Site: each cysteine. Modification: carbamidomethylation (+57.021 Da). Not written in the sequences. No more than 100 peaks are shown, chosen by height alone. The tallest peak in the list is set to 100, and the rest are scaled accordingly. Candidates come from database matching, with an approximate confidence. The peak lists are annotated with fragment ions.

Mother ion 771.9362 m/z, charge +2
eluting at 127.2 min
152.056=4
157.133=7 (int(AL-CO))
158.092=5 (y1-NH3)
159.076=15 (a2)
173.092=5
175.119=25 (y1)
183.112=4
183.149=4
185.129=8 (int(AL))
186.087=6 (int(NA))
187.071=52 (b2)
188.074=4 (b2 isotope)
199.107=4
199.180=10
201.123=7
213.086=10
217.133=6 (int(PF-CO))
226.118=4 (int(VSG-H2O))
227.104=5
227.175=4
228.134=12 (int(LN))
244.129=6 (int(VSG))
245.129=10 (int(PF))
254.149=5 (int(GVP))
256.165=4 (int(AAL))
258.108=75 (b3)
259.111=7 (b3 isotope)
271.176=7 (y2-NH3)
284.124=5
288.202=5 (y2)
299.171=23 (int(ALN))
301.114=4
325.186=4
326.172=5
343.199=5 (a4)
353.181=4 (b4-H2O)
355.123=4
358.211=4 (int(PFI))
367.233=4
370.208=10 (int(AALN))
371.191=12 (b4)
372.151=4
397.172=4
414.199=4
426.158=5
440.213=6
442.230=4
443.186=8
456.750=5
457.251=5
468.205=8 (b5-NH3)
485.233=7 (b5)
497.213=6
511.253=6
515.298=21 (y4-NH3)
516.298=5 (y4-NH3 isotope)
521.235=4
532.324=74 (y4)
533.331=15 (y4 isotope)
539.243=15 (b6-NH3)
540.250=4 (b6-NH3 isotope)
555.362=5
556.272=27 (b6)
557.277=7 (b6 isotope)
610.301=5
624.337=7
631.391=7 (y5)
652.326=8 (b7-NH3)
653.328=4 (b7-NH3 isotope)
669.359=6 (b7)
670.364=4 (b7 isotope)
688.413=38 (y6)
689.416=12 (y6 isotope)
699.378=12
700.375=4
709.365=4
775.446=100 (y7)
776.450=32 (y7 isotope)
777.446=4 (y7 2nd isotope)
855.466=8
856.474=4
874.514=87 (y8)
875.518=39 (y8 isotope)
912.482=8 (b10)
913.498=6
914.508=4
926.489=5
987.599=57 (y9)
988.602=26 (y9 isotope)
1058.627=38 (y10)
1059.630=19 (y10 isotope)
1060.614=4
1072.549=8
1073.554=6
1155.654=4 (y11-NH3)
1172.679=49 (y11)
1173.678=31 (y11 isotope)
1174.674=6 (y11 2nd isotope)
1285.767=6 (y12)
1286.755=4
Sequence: DAALNALVSGVPFIR, probability 0.99
Modifications: none; Formula: C70H115N19O20; Monoisotopic mass: 1541.8566 Da; Matched intensity: 82%; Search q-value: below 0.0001; From protein: Thioesterase family protein (SPO2910, Q5LPD8); Location: 17-31

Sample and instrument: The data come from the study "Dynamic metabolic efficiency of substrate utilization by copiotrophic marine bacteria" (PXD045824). Species listed for the study: Alteromonas macleodii and Ruegeria pomeroyi DSS-3. The sample: strain: DSS-3; material: cells; medium: glucose + acetate. Protease: trypsin. Spectra were acquired on Orbitrap Fusion.